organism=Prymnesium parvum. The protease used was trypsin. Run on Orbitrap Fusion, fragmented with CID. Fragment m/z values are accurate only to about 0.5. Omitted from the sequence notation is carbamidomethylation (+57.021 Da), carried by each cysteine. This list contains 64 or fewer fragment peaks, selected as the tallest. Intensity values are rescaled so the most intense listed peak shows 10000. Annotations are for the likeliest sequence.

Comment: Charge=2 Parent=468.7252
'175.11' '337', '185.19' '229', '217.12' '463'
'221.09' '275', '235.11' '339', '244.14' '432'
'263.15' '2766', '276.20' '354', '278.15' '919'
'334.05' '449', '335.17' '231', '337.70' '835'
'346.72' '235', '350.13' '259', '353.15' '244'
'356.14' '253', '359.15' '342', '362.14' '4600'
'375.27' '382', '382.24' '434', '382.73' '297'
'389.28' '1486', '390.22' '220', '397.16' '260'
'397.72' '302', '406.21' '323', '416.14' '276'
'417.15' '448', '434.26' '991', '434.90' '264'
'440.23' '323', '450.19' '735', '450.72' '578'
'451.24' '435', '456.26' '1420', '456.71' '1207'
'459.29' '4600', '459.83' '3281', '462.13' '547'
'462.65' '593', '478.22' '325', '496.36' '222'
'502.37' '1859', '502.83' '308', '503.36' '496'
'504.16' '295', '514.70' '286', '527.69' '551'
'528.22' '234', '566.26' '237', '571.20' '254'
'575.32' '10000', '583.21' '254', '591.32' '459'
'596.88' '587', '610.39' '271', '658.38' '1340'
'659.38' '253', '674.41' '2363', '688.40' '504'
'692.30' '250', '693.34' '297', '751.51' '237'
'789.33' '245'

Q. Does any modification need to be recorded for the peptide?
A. Yes (oxidation on M6).

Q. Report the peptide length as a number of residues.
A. 8 residues in total.

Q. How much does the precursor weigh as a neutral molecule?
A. Subtract 1.00728 from the m/z and multiply the result by 2: 935.436 Da.

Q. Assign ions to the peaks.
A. 244.14 y2+ +PK, 478.22 y4+ +SM[Oxidation], 575.32 y5+ +P, 674.41 y6+ +V, 337.70 y6++, 789.33 y7+ +D, 263.15 b2+ +FD, 362.14 b3+ +V, 459.29 b4+ +P, 693.34 b6+ +SM[Oxidation], 528.22 b5-H2O+, 235.11 a2+, 459.83 p-H2O++

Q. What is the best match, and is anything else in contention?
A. FDVPSM[Oxidation]PK (fairly confident, 95%)

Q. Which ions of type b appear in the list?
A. b2, b3, b4 and b6.

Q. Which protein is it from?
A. TolA protein (AB1Y20_022937, A0AB34JES2), residues 301 to 308.

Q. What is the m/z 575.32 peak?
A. m/z 575.32 is identified as y5+, representing the last 5 residues (PSMPK), charge 1+.

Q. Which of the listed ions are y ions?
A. y2, y4, y5, y6 and y7.